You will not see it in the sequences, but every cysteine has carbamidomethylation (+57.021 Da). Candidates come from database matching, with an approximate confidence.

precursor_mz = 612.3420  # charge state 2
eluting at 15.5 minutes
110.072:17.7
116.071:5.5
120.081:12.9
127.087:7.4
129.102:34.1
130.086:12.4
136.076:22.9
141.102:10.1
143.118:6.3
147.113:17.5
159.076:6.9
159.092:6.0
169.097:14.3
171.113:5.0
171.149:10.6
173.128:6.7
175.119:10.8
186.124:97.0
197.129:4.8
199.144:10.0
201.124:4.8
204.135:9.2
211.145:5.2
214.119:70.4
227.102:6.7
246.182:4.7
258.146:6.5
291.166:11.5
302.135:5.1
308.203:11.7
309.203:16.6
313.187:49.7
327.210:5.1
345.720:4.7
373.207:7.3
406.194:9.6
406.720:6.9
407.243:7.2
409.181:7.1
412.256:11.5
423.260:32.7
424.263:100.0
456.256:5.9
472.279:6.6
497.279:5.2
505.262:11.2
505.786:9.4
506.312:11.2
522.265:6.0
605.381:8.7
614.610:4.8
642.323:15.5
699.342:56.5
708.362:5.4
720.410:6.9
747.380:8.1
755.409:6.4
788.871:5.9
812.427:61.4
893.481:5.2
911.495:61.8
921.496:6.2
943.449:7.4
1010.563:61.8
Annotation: {"y1 +K": 147.113, "y2 +G": 204.135, "y3 +S": 291.166, "y4 +D": 406.194, "y5 +V": 505.262, "y6 +H": 642.323, "y7 +G": 699.342, "y8 +I": 812.427, "y8++": 406.720, "y9 +V": 911.495, "y9++": 456.256, "y10 +V": 1010.563, "y10++": 505.786, "b2 +NV": 214.119, "b3 +V": 313.187, "b4 +V": 412.256, "y1-H2O": 129.102, "y1-NH3": 130.086, "y9-H2O": 893.481, "a2": 186.124, "int. IG-CO": 143.118, "int. IG": 171.113, "int. VV-CO": 171.149, "int. VV": 199.144, "int. VDS": 302.135, "int. VIGH": 407.243, "int. GHVD": 409.181, "immonium H": 110.072}
First choice: NVVVIGHVDSGK, probability 99%
Modifications: none | Theoretical neutral mass: 1222.6670 Da | Precursor mass error: +2.0 ppm | Species: Saccharomyces cerevisiae | Precursor neutral mass: 1222.669 Da | Residues whose order the peaks leave open: N1-V2

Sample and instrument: Species: Saccharomyces cerevisiae. The sample: material: affinity-purified protein complexes from cell lysate; medium: YPD rich medium; time: grown to OD600 1.0; extract: anti-FLAG or IgG bead affinity purification, on-bead trypsin digest. The protease here was trypsin. Peptides were fragmented with HCD and the spectra were recorded on Q Exactive HF.